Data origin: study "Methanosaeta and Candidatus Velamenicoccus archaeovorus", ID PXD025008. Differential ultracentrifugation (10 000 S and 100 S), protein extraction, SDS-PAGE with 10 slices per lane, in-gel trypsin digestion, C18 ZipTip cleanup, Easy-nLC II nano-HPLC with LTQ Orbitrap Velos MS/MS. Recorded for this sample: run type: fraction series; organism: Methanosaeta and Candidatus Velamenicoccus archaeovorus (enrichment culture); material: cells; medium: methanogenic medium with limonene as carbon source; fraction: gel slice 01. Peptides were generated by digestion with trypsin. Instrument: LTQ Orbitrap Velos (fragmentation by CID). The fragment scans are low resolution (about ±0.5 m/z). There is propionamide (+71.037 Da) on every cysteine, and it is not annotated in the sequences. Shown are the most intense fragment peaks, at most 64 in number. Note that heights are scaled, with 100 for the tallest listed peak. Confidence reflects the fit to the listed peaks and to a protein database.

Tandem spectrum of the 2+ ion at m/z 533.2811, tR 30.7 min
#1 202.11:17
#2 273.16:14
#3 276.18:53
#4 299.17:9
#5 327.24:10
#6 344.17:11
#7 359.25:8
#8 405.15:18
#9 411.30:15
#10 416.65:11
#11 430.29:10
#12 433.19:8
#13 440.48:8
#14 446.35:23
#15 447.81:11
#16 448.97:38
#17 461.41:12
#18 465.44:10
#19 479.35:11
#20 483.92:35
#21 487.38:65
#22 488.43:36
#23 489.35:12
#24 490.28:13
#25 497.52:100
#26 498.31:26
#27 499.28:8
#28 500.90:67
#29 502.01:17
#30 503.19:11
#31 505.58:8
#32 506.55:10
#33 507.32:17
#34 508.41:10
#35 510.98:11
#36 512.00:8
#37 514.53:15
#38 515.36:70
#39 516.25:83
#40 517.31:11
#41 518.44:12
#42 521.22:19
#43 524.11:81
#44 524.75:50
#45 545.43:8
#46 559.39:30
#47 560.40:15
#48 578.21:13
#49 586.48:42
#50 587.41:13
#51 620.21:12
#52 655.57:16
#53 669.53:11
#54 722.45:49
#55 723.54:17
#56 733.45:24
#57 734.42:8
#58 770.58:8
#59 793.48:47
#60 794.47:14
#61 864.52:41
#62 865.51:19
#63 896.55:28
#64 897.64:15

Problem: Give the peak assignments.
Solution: {"y2": 276.18, "y4": 446.35, "y5": 559.39, "y6": 722.45, "y7": 793.48, "y8": 864.52, "b2": 202.11, "b3": 273.16, "b4": 344.17, "b5": 507.32, "b4-17": 327.24, "b5-17": 490.28, "precursor-18^2+": 524.11, "y5 13C": 560.40, "y6 13C": 723.54, "y7 13C": 794.47, "y8 13C": 865.51}

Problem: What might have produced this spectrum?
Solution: SNAAYLGIEK (prob. 0.99)

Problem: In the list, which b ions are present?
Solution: b2, b3, b4 and b5.

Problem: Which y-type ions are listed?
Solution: y2, y4, y5, y6, y7 and y8.